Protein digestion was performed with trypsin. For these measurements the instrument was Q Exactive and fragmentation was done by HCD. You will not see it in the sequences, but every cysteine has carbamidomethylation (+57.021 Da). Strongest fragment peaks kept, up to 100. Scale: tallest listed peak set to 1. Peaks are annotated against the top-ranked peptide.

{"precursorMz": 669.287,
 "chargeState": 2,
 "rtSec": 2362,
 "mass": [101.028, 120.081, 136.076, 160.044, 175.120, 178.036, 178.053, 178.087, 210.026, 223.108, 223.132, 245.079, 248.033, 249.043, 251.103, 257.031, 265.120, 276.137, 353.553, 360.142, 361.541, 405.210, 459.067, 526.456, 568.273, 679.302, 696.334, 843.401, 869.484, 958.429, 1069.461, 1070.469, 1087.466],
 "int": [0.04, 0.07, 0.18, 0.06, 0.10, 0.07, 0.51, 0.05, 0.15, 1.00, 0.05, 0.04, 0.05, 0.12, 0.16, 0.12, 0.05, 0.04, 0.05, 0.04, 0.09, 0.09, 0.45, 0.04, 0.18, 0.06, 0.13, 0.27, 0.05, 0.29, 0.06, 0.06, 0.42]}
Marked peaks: [(175.120, "y1 +R"), (405.210, "y3 +TE"), (568.273, "y4 +Y"), (696.334, "y5 +Q"), (843.401, "y6 +F"), (958.429, "y7 +D"), (1087.466, "y8 +E"), (251.103, "b2 +SY"), (679.302, "y5-17"), (1069.461, "y8-18"), (223.108, "a2"), (245.079, "int(ED)"), (265.120, "int(YT)"), (276.137, "int(FQ)"), (120.081, "F immonium"), (136.076, "Y immonium"), (1070.469, "y8-18+i")]
Hits:
#1 SYEDFQYTER (99%)
Explained intensity: 62% | Bond coverage: 7 of 9 | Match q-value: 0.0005 | Neutral mass: 1336.559 Da